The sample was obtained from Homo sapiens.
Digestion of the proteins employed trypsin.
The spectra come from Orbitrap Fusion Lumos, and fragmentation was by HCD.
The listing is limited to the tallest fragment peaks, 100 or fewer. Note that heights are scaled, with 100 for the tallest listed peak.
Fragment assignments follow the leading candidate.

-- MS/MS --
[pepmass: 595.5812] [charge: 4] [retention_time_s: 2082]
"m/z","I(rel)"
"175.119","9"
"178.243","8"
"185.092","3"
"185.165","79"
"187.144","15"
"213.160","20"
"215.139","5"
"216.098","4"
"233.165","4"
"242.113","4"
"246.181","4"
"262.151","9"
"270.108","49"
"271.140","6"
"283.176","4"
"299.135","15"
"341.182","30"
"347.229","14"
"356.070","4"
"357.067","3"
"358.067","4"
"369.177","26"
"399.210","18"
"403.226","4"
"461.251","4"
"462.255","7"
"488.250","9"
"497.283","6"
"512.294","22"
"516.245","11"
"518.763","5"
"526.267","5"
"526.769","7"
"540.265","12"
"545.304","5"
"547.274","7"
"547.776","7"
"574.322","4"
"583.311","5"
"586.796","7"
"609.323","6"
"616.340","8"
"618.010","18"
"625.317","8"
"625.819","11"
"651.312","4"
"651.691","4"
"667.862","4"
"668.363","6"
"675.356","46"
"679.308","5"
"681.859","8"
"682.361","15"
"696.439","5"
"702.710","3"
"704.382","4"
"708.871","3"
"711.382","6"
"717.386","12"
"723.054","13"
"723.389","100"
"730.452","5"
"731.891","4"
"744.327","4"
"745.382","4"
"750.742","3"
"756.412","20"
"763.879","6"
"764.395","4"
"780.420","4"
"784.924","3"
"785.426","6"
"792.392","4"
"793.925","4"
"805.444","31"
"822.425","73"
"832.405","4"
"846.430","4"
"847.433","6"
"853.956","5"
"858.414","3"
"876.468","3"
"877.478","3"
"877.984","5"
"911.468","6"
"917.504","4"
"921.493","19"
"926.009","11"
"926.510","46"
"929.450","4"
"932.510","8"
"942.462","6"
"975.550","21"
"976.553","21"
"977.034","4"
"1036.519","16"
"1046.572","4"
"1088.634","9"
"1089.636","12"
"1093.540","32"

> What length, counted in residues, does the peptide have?
The peptide has 24 residues.

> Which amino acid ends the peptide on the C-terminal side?
Residue: lysine (K).

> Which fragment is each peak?
185.17: a2
213.16: b2
216.10: internal GGT
246.18: y2
283.18: internal PGK
347.23: y3
403.23: y7++
462.26: y4
609.32: y5
723.05: y22+++
756.41: y14++
784.92: y15++
785.43: y15++ iso1
805.44: y7
877.48: y17++
877.98: y17++ iso1
917.50: y18-NH3++
926.01: y18++
975.55: y9
976.55: y9 iso1
1088.63: y10
1089.64: y10 iso1

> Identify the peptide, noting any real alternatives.
LVGGTTPGKGGQTHLGLPVFN[+0.9840]TVK
Est. probability: 99%